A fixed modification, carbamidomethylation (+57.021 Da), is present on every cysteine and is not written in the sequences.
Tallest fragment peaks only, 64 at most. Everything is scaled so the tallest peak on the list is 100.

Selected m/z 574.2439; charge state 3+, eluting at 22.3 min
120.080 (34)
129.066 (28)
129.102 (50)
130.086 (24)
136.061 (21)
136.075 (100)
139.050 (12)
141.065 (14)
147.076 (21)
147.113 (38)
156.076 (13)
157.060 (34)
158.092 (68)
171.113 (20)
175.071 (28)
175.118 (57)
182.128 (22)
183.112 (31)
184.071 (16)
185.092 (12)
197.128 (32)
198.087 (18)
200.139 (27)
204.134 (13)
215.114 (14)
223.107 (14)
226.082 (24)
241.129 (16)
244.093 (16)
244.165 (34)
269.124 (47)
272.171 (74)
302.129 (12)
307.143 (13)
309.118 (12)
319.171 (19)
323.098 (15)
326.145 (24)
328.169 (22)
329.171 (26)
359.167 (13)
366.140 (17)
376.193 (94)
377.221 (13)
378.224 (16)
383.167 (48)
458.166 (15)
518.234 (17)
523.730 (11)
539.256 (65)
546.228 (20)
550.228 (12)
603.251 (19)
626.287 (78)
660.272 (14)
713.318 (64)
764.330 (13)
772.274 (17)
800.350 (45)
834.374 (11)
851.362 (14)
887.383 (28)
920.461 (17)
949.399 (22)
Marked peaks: immonium Y (136.08) | y4 (376.19) | y6 (626.29) | y1-NH3 (158.09) | y5 (539.26) | y7 (713.32) | y1 (175.12) | b4 (383.17) | b2 (269.12) | y8 (800.35) | int. SS-H2O (157.06) | y9 (887.38) | int. SS (175.07) | b3 (326.15) | int. SS-CO (147.08) | b5 (546.23) | y3 (319.17) | b6 (603.25) | b4-NH3 (366.14) | a5 (518.23) | a2 (241.13) | y2-NH3 (215.11) | b7 (660.27) | b1 (141.07) | y4-NH3 (359.17) | b3-NH3 (309.12)
Putative peptide: [Delta:H(2)C(2)]-NQGGYGGSSSSSSYGSGR (fairly high)
Calculated monoisotopic mass: 1719.7085 Da | Error: +0.8 ppm | Bonds covered: 15 of 17 | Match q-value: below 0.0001

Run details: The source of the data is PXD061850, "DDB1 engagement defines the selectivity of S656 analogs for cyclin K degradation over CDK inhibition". Sample source (organism): Homo sapiens. The peptides result from digestion with trypsin. Spectra from Q Exactive HF, fragmentation method HCD.